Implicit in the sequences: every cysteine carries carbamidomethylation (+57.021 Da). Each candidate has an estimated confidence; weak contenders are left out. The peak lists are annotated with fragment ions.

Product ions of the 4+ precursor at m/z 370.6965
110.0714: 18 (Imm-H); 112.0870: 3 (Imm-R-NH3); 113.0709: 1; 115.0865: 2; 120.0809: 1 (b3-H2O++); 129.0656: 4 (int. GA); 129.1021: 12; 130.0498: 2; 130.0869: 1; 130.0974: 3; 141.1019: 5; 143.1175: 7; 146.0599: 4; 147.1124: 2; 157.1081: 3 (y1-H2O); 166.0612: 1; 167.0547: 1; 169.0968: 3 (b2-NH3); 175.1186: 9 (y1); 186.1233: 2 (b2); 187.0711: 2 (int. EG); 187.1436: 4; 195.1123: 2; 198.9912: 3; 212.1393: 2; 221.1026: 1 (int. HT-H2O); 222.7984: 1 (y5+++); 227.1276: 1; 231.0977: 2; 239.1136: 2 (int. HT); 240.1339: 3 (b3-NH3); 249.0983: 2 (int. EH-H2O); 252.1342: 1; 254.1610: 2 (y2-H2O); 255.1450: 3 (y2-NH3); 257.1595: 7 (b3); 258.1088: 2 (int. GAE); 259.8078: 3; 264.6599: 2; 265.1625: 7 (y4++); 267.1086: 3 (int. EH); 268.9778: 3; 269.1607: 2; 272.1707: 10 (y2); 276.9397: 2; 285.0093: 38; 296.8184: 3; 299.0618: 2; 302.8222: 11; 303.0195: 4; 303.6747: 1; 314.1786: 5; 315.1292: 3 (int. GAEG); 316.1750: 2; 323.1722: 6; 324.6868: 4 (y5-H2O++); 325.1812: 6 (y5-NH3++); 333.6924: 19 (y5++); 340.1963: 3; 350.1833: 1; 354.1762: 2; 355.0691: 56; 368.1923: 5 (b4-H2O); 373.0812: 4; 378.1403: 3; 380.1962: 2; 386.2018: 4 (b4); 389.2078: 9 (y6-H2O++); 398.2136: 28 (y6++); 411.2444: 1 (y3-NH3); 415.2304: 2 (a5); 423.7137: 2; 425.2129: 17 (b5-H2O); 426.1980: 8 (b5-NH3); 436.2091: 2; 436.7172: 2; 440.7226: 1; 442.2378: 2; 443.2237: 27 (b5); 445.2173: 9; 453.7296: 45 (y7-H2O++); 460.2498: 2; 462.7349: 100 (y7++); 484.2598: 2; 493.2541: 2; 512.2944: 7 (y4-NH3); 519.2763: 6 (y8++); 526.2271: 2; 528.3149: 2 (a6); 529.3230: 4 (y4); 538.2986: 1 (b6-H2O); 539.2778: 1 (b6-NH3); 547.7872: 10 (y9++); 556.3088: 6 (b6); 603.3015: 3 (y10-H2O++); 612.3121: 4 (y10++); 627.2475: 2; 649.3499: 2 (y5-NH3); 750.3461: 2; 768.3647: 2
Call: KGAEGIEEHTRPR
Confidence: almost certain
Other possibilities: none in contention
Mods: none
Explained intensity: 63%
Protein match: Probable helicase senataxin (SETX, Q7Z333)
Location: 1133-1145
Precursor neutral mass: 1478.757 Da
Residues whose order the peaks leave open: K1-G2, T10-R11

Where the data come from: Taxon: Homo sapiens. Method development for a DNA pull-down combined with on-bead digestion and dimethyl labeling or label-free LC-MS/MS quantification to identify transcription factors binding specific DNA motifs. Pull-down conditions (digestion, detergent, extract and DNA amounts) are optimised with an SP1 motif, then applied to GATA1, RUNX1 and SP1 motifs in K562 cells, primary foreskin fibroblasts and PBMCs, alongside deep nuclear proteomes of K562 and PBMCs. Sample details: method: label-free. Peptides were generated by digestion with trypsin. Note that fragmentation was by HCD.